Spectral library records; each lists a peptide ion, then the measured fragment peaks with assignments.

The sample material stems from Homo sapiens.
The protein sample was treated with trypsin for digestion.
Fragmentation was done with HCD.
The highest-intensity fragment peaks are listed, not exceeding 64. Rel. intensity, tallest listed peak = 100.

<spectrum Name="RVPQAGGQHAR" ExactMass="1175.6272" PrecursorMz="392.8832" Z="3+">
<peakList>
<p moz="110.072" y="23" label="immonium H"/>
<p moz="112.088" y="5" label="immonium R-NH3"/>
<p moz="115.051" y="5" label="internal GG"/>
<p moz="115.087" y="6"/>
<p moz="129.067" y="5" label="internal AG"/>
<p moz="149.024" y="12"/>
<p moz="157.109" y="11" label="y1-H2O"/>
<p moz="158.093" y="5" label="y1-NH3"/>
<p moz="169.061" y="2"/>
<p moz="169.134" y="5" label="internal VP-CO"/>
<p moz="175.119" y="41" label="y1"/>
<p moz="177.119" y="2" label="b3²⁺"/>
<p moz="186.088" y="5" label="internal GQ"/>
<p moz="192.112" y="2" label="y3²⁺"/>
<p moz="197.129" y="2" label="internal VP"/>
<p moz="209.104" y="9" label="internal HA"/>
<p moz="211.155" y="15"/>
<p moz="221.104" y="5"/>
<p moz="226.119" y="19" label="internal PQ"/>
<p moz="228.182" y="30" label="a2"/>
<p moz="229.131" y="4" label="y2-NH3"/>
<p moz="239.150" y="8" label="b2-NH3"/>
<p moz="241.148" y="4" label="b4²⁺"/>
<p moz="246.157" y="43" label="y2"/>
<p moz="247.136" y="2"/>
<p moz="247.627" y="2" label="y4-NH3²⁺"/>
<p moz="249.099" y="5"/>
<p moz="256.177" y="88" label="b2"/>
<p moz="305.172" y="2"/>
<p moz="305.991" y="5"/>
<p moz="313.162" y="6" label="y6²⁺"/>
<p moz="323.148" y="3" label="internal GQH"/>
<p moz="348.178" y="5"/>
<p moz="352.175" y="2"/>
<p moz="353.229" y="8" label="b3"/>
<p moz="366.190" y="6" label="y3-NH3"/>
<p moz="370.257" y="100"/>
<p moz="380.169" y="4" label="internal GGQH"/>
<p moz="383.215" y="61" label="y3"/>
<p moz="451.207" y="7"/>
<p moz="453.295" y="19" label="a4"/>
<p moz="481.289" y="88" label="b4"/>
<p moz="494.246" y="8" label="y4-NH3"/>
<p moz="507.306" y="6"/>
<p moz="511.273" y="16" label="y4"/>
<p moz="524.332" y="19" label="a5"/>
<p moz="535.300" y="7" label="b5-NH3"/>
<p moz="551.268" y="6" label="y5-NH3"/>
<p moz="552.331" y="13" label="b5"/>
<p moz="553.327" y="4"/>
<p moz="568.297" y="33" label="y5"/>
<p moz="592.324" y="11" label="b6-NH3"/>
<p moz="608.292" y="13" label="y6-NH3"/>
<p moz="609.359" y="10"/>
<p moz="625.317" y="69" label="y6"/>
<p moz="638.377" y="5" label="a7"/>
<p moz="649.345" y="5" label="b7-NH3"/>
<p moz="666.368" y="13" label="b7"/>
<p moz="679.329" y="6" label="y7-NH3"/>
<p moz="683.395" y="2"/>
<p moz="696.354" y="44" label="y7"/>
<p moz="766.434" y="4" label="a8"/>
<p moz="794.432" y="9" label="b8"/>
<p moz="807.385" y="4" label="y8-NH3"/>
</peakList>
</spectrum>
Certainty: 99%